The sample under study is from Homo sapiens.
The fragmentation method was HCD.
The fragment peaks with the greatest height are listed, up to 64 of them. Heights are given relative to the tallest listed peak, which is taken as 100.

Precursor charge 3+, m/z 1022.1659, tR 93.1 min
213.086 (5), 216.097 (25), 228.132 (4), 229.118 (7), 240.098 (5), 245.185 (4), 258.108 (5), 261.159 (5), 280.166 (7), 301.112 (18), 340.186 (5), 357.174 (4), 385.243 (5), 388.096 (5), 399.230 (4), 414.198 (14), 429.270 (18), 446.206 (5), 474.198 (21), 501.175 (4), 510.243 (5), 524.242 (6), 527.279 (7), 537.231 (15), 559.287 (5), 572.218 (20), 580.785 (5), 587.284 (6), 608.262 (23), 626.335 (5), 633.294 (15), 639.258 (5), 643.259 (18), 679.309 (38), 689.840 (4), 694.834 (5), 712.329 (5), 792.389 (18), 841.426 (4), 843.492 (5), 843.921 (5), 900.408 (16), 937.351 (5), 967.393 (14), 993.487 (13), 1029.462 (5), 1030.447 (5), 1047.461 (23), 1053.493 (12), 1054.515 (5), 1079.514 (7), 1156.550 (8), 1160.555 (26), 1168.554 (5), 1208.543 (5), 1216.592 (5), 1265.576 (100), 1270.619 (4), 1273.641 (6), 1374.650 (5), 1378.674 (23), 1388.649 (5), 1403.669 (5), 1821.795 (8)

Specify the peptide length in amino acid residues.
The peptide is 27 residues long.

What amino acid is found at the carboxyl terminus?
K, lysine.

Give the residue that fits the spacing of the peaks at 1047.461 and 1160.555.
The peaks are 113.094 apart, matching leucine or isoleucine (L/I) with residue mass 113.084.

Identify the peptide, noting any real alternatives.
IDQGKDDQFLLDGQLLPDNFIAAC(cam)TEK, 0.99

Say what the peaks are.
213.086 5 PD internal
216.097 25 ?
228.132 4 ?
229.118 7 b2
240.098 5 ?
245.185 4 ?
258.108 5 ?
261.159 5 FL internal
280.166 7 ?
301.112 18 DQG internal
340.186 5 ?
357.174 4 b3
385.243 5 ?
388.096 5 ?
399.230 4 ?
414.198 14 b4
429.270 18 ?
446.206 5 ?
474.198 21 PDNF internal
501.175 4 ?
510.243 5 ?
524.242 6 b9^2
527.279 7 ?
537.231 15 y4
559.287 5 ?
572.218 20 ?
580.785 5 b10^2
587.284 6 PDNFI internal
608.262 23 y5
626.335 5 ?
633.294 15 y11^2
639.258 5 ?
643.259 18 ?
679.309 38 y6
689.840 4 y12^2
694.834 5 b12^2
712.329 5 ?
792.389 18 y7
841.426 4 ?
843.492 5 ?
843.921 5 b15^2
900.408 16 b8
937.351 5 ?
967.393 14 ?
993.487 13 ?
1029.462 5 b9-18
1030.447 5 b9-17
1047.461 23 b9
1053.493 12 y9
1054.515 5 b19-18^2
1079.514 7 ?
1156.550 8 ?
1160.555 26 b10
1168.554 5 ?
1208.543 5 ?
1216.592 5 ?
1265.576 100 y11
1270.619 4 ?
1273.641 6 b11
1374.650 5 ?
1378.674 23 y12
1388.649 5 b12
1403.669 5 ?
1821.795 8 ?